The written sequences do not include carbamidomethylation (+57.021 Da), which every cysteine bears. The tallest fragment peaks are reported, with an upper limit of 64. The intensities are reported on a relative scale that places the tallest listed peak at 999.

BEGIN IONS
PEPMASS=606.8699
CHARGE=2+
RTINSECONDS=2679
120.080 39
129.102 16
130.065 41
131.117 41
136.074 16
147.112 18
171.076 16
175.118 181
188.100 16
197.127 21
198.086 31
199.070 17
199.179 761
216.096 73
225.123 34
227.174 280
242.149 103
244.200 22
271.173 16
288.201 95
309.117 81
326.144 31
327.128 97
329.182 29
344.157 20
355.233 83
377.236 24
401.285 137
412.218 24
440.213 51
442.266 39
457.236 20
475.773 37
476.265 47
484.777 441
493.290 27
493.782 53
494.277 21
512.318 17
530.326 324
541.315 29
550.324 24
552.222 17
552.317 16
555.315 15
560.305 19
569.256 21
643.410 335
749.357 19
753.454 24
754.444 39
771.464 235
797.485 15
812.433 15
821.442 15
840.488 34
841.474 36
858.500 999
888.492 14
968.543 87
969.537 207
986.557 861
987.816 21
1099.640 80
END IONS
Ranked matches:
- LLQSQIELLR (prob. 99%)
PTMs: none
Monoisotopic mass: 1211.7238 Da
Precursor error: +1.2 ppm
Matched intensity: 87%
Backbone bonds with an ion: 9 of 9
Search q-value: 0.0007
Source protein: HoloCentric chromosome binding Protein (hcp-1, O76447)
Protein positions: 236-245
Protein's organism: Caenorhabditis elegans
Observed mass: 1211.725 Da
Peak assignments:
y7	858.500
y8	986.557
a2	199.179
y8-H2O²⁺	484.777
y5	643.410
y4	530.326
b2	227.174
y6	771.464
y8-NH3	969.537
y1	175.118
y3	401.285
internal LQ	242.149
y2	288.201
y8-H2O	968.543
b3	355.233
y9	1099.640
internal QS	216.096
y8²⁺	493.782
y6-NH3	754.444
b4	442.266
y7-NH3	841.474
y7-H2O	840.488
internal QSQ-H2O	326.144
internal QS-H2O	198.086
internal LQS	329.182
y9-H2O²⁺	541.315
y9²⁺	550.324
y6-H2O	753.454
y6-H2O²⁺	377.236
internal LQSQ	457.236
internal QSQ	344.157
y4-H2O	512.318
y2-NH3	271.173

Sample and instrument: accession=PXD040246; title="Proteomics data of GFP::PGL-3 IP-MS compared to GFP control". Species: Caenorhabditis elegans. Experimental condition: material: embryos; treatment: heat stress (26 °C); extract: GFP-Trap immunoprecipitation. Peptides were generated by digestion with trypsin. The spectra come from Orbitrap Exploris 480, and fragmentation was by HCD.